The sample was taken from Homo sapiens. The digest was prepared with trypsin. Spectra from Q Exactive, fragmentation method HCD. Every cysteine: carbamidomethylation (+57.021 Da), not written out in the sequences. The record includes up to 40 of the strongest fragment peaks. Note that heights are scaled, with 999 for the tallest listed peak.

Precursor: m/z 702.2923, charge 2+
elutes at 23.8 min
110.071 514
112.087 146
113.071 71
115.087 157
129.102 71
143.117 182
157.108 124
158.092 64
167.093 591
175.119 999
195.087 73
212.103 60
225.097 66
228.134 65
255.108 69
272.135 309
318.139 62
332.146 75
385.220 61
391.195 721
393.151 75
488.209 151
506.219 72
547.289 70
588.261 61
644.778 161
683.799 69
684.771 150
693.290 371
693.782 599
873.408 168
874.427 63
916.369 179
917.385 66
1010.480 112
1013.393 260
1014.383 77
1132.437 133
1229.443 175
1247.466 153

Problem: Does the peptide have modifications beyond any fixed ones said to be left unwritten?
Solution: Nope.

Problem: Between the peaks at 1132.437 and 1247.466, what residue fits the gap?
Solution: The distance between the peaks is 115.029, which fits the residue mass of aspartate (D), 115.027.

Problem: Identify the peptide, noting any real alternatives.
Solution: RDSEGHSEDSER (confidence 99%)

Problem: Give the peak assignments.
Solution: {"110.07": "Imm-H", "112.09": "Imm-R-NH3", "157.11": "y1-H2O", "158.09": "y1-NH3", "167.09": "GH-CO internal", "175.12": "y1", "195.09": "GH internal", "225.10": "HS internal", "255.11": "b2-NH3", "272.14": "b2", "391.20": "y3", "488.21": "b4", "506.22": "y4", "693.29": "p-H2O 2+", "693.78": "p-NH3 2+", "916.37": "y8", "1013.39": "b9", "1132.44": "y10", "1229.44": "b11", "1247.47": "y11"}